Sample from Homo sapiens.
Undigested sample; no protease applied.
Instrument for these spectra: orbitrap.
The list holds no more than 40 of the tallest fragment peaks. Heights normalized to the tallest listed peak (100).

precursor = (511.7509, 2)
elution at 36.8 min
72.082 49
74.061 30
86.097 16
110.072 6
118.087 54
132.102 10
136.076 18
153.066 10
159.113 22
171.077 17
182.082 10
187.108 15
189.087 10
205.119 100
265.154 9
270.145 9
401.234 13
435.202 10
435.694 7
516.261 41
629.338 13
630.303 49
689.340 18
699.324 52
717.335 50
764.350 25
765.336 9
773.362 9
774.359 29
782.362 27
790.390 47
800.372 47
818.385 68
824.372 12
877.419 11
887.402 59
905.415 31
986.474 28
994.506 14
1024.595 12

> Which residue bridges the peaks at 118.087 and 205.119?
Here the gap is 87.032, a match for serine (S) with its residue mass of 87.032.

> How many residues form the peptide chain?
9 residues long.

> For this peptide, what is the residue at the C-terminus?
Valine (V)

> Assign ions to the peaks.
mz,ion
118.087,y1 +V
205.119,y2 +S
401.234,b3 +RLM
516.261,b4 +D
630.303,b5 +N
717.335,b6 +S
818.385,b7 +T
905.415,b8 +S
187.108,y2-H2O
699.324,b6-H2O
800.372,b7-H2O
887.402,b8-H2O
689.340,a6
790.390,a7
877.419,a8
171.077,internal ST-H2O
189.087,internal ST
72.082,Imm-V
74.061,Imm-T
86.097,Imm-L/I

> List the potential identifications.
RLMDNSTSV
Certainty: almost certain

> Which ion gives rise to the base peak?
m/z 205.119 is identified as y2, representing the last 2 residues (SV), charge 1+.

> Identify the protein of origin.
Nipped-B-like protein (NIPBL, Q6KC79), residues 1819 to 1827.